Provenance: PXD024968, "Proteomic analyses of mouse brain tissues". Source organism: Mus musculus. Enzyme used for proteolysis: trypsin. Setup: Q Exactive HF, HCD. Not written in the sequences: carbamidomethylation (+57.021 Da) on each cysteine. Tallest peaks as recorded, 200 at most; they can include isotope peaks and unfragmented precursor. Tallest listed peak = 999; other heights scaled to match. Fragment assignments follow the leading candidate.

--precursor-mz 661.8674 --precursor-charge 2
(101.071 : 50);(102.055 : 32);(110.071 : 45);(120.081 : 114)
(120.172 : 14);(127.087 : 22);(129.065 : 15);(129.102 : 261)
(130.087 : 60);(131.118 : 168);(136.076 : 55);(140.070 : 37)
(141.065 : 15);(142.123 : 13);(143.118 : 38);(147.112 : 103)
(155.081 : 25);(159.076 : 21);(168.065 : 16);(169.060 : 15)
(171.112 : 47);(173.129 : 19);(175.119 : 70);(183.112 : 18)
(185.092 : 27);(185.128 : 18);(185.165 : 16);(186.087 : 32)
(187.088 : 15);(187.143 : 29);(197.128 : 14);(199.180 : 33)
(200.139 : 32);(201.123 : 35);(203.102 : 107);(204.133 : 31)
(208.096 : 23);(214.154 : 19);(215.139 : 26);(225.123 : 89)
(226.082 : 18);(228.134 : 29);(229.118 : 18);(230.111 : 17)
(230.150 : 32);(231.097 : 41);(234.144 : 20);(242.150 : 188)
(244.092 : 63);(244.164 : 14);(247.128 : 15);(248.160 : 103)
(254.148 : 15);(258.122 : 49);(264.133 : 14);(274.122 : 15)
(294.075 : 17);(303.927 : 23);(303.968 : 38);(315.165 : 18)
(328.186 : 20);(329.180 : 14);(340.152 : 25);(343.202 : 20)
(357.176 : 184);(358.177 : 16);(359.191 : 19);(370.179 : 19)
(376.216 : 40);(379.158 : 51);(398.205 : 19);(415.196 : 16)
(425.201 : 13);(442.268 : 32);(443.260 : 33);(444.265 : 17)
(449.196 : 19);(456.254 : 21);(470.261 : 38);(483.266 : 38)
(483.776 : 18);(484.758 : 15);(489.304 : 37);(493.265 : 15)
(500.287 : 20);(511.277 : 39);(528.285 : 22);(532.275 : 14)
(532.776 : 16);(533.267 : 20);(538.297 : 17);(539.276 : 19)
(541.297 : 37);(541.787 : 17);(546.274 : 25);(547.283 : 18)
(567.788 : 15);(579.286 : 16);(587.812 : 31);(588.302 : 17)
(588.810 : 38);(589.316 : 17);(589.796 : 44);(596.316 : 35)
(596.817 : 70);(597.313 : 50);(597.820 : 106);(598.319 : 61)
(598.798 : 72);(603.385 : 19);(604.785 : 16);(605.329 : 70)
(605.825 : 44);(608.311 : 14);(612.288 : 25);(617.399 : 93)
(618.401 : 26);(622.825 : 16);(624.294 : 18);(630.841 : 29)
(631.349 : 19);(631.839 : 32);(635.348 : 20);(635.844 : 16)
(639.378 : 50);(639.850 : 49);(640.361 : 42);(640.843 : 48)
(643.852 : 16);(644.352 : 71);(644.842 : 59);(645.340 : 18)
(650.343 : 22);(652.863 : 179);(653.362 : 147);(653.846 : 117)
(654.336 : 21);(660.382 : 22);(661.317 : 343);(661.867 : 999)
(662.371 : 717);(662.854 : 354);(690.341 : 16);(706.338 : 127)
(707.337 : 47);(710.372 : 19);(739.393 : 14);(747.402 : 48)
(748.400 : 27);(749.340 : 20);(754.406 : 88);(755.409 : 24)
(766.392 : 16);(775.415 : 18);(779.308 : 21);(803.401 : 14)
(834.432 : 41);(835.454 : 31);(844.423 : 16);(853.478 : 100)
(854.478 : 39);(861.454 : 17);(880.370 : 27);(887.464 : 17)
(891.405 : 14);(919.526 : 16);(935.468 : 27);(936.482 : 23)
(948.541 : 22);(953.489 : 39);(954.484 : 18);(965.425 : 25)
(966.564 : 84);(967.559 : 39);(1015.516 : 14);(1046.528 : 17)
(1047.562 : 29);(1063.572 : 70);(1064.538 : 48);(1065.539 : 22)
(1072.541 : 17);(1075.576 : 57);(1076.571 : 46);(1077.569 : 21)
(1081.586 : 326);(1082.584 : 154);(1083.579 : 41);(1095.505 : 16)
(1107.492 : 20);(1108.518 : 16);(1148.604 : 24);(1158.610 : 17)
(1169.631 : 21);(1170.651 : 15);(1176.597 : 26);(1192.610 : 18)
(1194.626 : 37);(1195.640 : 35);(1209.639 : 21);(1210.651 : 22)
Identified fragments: 147.112 [y1 +K], 248.160 [y2 +T], 376.216 [y3 +Q], 489.304 [y4 +L], 617.399 [y5 +K], 754.406 [y6 +D[Cation:Na]], 853.478 [y7 +V], 966.564 [y8 +L], 1081.586 [y9 +D], 541.297 [y9^2+], 1209.639 [y10 +Q], 605.329 [y10^2+], 242.150 [b2 +LQ], 357.176 [b3 +D], 470.261 [b4 +L], 706.338 [b6 +VD[Cation:Na]], 834.432 [b7 +K], 1075.576 [b9 +LQ], 538.297 [b9^2+], 588.810 [b10^2+ +T], 129.102 [y1-H2O], 130.087 [y1-NH3], 230.150 [y2-H2O], 359.191 [y3-NH3], 835.454 [y7-H2O], 948.541 [y8-H2O], 1063.572 [y9-H2O], 532.776 [y9-NH3^2+], 1192.610 [y10-NH3], 596.316 [y10-H2O^2+], 596.817 [y10-NH3^2+], 225.123 [b2-NH3], 340.152 [b3-NH3], 1158.610 [b10-H2O], 214.154 [a2], 329.180 [a3], 442.268 [a4], 652.863 [prec-H2O^2+], 661.867 [prec^2+], 201.123 [internal DL-CO], 229.118 [internal DL], 230.111 [internal QT], 244.092 [internal QD], 328.186 [internal DLV], 101.071 [imm Q], 358.177 [b3 13C], 589.316 [b10^2+ 13C], 597.313 [y10-NH3^2+ 13C], 618.401 [y5 13C], 653.362 [prec-H2O^2+ 13C], 662.371 [prec^2+ 13C], 707.337 [b6 13C], 755.409 [y6 13C], 854.478 [y7 13C], 967.559 [y8 13C], 1076.571 [b9 13C], 1077.569 [b9 13C2], 1082.584 [y9 13C], 1083.579 [y9 13C2], 1210.651 [y10 13C]
Putative peptide: LQDLVDKLQTK and a sodium ion in place of a proton (+21.982 Da), position not fixed by the fragments (probable)
Organism: Mus musculus; Measured neutral mass: 1321.720 Da